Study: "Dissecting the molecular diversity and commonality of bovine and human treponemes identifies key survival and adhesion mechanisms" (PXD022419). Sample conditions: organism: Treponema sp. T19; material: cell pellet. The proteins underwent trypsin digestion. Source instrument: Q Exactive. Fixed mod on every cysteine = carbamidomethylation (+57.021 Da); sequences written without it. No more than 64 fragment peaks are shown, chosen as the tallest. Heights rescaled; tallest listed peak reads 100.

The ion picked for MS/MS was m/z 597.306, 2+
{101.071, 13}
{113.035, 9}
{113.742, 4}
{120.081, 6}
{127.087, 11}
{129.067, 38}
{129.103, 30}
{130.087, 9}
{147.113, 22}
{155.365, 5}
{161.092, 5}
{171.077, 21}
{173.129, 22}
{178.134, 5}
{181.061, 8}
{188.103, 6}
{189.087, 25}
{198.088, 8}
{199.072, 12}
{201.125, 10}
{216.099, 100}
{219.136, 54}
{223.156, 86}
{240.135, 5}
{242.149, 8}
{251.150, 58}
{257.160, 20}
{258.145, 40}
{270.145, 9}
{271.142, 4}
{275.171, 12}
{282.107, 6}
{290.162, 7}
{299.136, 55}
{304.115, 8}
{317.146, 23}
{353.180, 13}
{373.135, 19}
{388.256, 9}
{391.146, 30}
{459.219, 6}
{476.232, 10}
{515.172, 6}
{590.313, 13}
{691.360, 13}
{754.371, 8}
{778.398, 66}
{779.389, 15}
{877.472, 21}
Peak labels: 147.113 (y1 +K), 275.171 (y2 +Q), 388.256 (y3 +I), 590.313 (y5 +SD), 691.360 (y6 +T), 778.398 (y7 +S), 877.472 (y8 +V), 216.099 (b2 +TN), 317.146 (b3 +T), 129.103 (y1-H2O), 130.087 (y1-NH3), 257.160 (y2-H2O), 258.145 (y2-NH3), 198.088 (b2-H2O), 199.072 (b2-NH3), 299.136 (b3-H2O), 188.103 (a2), 161.092 (internal ST-CO), 171.077 (internal ST-H2O), 173.129 (internal TV-CO), 189.087 (internal ST), 201.125 (internal TV), 242.149 (internal IQ), 304.115 (internal TSD), 391.146 (internal STSD), 101.071 (Imm-Q)
Likeliest peptide: TNTVSTSDIQK
Reliability: 0.99
Mods: none
Chemical formula: C48H84N14O21
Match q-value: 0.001
From protein: Phosphate/phosphite/phosphonate ABC transporter, periplasmic binding protein (HMPREF9195_00024, A0AA87TFY4)
Neutral mass: 1192.597 Da